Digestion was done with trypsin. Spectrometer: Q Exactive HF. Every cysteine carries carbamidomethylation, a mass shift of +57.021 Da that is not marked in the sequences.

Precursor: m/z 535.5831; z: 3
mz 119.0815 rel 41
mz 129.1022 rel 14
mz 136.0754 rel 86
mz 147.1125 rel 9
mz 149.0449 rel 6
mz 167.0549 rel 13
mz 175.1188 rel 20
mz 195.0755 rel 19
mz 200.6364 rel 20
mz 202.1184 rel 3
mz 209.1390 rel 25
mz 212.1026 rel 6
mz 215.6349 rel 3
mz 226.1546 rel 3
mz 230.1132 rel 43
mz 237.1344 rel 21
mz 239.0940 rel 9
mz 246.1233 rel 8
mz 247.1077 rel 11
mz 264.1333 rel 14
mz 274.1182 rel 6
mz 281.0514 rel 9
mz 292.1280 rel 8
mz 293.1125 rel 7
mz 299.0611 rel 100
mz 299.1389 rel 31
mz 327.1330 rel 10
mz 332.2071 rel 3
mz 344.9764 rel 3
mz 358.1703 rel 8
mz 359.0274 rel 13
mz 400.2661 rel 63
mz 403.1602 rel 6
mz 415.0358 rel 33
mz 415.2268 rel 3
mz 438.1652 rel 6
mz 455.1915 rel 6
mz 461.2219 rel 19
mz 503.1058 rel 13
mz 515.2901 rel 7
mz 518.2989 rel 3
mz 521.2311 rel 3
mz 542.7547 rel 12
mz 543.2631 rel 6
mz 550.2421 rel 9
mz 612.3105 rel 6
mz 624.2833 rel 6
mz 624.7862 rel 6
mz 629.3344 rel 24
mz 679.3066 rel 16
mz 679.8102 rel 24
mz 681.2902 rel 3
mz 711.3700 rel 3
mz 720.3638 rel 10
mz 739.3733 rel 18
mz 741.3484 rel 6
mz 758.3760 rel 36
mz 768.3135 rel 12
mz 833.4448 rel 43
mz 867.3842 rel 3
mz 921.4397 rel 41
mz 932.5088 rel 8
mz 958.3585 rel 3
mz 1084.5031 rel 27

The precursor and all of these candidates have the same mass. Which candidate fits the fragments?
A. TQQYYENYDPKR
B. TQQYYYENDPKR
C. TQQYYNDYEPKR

B, which is TQQYYYENDPKR. In terms of matched b and y ions, the counts are 12 for A, 14 for B and 11 for C.

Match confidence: 99%
Peak identities: 175.12 y1 | 400.27 y3 | 200.64 y3++ | 515.29 y4 | 629.33 y5 | 758.38 y6 | 921.44 y7 | 461.22 y7++ | 1084.50 y8 | 542.75 y8++ | 624.28 y9++ | 230.11 b2 | 358.17 b3 | 521.23 b4 | 612.31 y5-NH3 | 741.35 y6-NH3 | 679.31 y10-H2O++ | 679.81 y10-NH3++ | 212.10 b2-H2O | 202.12 a2 | 226.15 int(PK) | 264.13 int(QY-CO) | 292.13 int(QY) | 293.11 int(YE) | 299.14 int(YY-CO) | 327.13 int(YY) | 455.19 int(QYY) | 136.08 immonium Y | 624.79 y9++ 13C